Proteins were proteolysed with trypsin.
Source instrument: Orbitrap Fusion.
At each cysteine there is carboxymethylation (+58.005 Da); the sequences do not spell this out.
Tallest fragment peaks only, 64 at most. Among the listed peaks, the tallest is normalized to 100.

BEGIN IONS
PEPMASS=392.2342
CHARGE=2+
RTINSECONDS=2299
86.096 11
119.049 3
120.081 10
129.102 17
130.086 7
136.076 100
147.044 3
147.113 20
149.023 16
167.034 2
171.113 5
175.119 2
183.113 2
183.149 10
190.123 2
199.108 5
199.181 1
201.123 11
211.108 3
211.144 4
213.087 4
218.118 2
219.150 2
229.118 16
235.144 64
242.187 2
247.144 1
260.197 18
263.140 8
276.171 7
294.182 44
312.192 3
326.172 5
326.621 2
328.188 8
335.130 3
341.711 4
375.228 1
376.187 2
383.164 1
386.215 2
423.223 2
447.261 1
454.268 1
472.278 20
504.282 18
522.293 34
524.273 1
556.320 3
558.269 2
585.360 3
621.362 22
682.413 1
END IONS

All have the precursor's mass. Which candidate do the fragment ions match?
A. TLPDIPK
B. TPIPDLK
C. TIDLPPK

Option B, TPIPDLK.

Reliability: 99%
Peak identities: 86.096 = Imm-L/I | 129.102 = y1-H2O+ | 130.086 = y1-NH3+ | 147.113 = y1+ | 171.113 = a2+ | 199.108 = b2+ | 242.187 = y2-H2O+ | 260.197 = y2+ | 294.182 = b3-H2O+ | 312.192 = b3+ | 326.172 = internal IPD | 341.711 = y6++ | 375.228 = y3+ | 423.223 = internal PIPD | 454.268 = y4-H2O+ | 472.278 = y4+ | 524.273 = b5+ | 585.360 = y5+ | 682.413 = y6+